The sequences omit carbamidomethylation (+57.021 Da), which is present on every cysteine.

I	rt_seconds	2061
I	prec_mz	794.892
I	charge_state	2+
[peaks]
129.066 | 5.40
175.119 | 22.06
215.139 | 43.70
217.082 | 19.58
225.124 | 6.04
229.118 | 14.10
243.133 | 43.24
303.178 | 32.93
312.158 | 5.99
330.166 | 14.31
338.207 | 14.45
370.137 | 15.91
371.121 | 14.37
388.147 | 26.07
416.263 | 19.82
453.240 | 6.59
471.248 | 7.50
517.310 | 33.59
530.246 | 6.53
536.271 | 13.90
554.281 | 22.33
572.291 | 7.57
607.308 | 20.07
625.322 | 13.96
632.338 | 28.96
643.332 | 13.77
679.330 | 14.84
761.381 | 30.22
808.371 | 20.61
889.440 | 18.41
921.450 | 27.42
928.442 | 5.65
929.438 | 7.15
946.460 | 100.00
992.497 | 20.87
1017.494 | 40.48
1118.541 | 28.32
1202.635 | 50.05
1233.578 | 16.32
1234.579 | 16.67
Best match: EILDTAGQEDTIQR, near certain
Modifications: none
Calculated mass: 1587.7740 Da
Intensity explained: 73%
Bonds covered: 12 of 13
Species: Homo sapiens
Order not fixed by the main ion series: E1-I2
Peak identities: 175.12 is y(1), 303.18 is y(2), 416.26 is y(3), 517.31 is y(4), 632.34 is y(5), 761.38 is y(6), 889.44 is y(7), 946.46 is y(8), 1017.49 is y(9), 1118.54 is y(10), 1233.58 is y(11), 243.13 is b(2), 471.25 is b(4), 572.29 is b(5), 643.33 is b(6), 928.44 is y(8)-H2O, 929.44 is y(8)-NH3, 225.12 is b(2)-H2O, 338.21 is b(3)-H2O, 453.24 is b(4)-H2O, 554.28 is b(5)-H2O, 625.32 is b(6)-H2O, 215.14 is a(2), 129.07 is internal AG, 217.08 is internal DT, 229.12 is internal LD, 312.16 is internal LDT-H2O, 330.17 is internal LDT, 1234.58 is y(11) M+1

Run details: Sampled organism(s): Homo sapiens. Fragment ions were generated by HCD.